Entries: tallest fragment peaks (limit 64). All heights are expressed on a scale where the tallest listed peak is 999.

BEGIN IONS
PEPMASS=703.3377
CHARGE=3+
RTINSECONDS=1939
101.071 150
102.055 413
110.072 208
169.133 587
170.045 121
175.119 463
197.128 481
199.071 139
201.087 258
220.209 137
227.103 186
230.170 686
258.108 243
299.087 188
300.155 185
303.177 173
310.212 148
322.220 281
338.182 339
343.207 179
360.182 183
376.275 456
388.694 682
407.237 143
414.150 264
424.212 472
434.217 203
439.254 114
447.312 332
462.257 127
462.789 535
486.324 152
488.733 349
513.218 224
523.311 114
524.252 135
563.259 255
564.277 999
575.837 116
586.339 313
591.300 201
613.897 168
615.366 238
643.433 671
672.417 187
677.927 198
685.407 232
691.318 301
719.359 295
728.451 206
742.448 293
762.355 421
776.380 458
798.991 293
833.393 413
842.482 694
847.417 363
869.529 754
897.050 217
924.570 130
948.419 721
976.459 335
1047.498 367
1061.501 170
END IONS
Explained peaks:
  101.071 Q immonium
  102.055 E immonium
  175.119 y1+
  230.170 tag ion
  258.108 int. GAE
  300.155 int. ALD
  303.177 y2+
  434.217 y3+
  462.257 b2+
  563.259 y4+
  591.300 b3+
  691.318 y5+
  719.359 b4+
  762.355 y6+
  776.380 b5+
  833.393 y7+
  847.417 b6+
  948.419 y8+
  976.459 b7+
  1047.498 b8+
  1061.501 y9+
Proposed sequence: [TMT6plex]-TMEQGAEALDAAQEMQR - 0.99
PTMs: a TMT 6/10/11-plex tag on the N-terminus | Theoretical neutral mass: 2106.9877 Da | Precursor error: +1.7 ppm | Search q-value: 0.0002 | Protein's organism: Oceanidesulfovibrio marinus | Observed mass: 2106.991 Da

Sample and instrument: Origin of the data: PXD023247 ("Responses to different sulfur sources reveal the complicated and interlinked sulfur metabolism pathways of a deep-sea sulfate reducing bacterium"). Material from Oceanidesulfovibrio marinus was analysed. Conditions of this sample: run type: fraction series; strain: CS1; material: cells. enzyme=trypsin. The fragmentation method was HCD, and the measurements were made on Q Exactive Plus.